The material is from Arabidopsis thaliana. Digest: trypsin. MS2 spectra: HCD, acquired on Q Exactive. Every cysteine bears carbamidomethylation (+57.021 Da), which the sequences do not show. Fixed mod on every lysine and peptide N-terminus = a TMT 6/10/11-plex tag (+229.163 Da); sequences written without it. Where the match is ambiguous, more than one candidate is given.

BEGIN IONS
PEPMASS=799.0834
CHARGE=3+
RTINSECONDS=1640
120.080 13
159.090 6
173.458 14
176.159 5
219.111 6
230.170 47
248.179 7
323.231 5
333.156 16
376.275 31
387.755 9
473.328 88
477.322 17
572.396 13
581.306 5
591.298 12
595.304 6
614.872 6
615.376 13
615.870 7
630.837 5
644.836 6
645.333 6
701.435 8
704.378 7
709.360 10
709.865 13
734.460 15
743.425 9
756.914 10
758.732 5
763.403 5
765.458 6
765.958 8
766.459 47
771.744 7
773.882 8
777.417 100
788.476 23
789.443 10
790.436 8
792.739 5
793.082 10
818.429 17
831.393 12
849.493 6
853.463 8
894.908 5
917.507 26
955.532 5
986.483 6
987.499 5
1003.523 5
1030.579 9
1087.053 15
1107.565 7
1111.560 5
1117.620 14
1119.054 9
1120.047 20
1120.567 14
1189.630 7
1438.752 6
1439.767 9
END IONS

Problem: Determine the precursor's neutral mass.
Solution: Subtract 1.00728 from the m/z and multiply the result by 3: 2394.228 Da.

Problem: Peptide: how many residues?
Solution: The peptide is 16 residues long.

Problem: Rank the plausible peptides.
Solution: MRPPEYWVEEDGSITK
Probability correct: 0.99

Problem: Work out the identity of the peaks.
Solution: 159.090 [immonium W], 230.170 [intact tag], 376.275 [y1+], 477.322 [y2+], 572.396 [y3-H2O+], 595.304 [b7++], 644.836 [b8++], 645.333 [b8++ isotope], 709.360 [b9++], 709.865 [b9++ isotope], 734.460 [y5+], 773.882 [b10++], 793.082 [parent-H2O+++], 831.393 [b11++], 849.493 [y6+], 894.908 [b13-NH3++], 1003.523 [b6+], 1107.565 [y8+]

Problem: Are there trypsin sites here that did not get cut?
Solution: No missed cleavages.

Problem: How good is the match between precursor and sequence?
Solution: m/z (calc) = 799.0838; error = -0.5 ppm.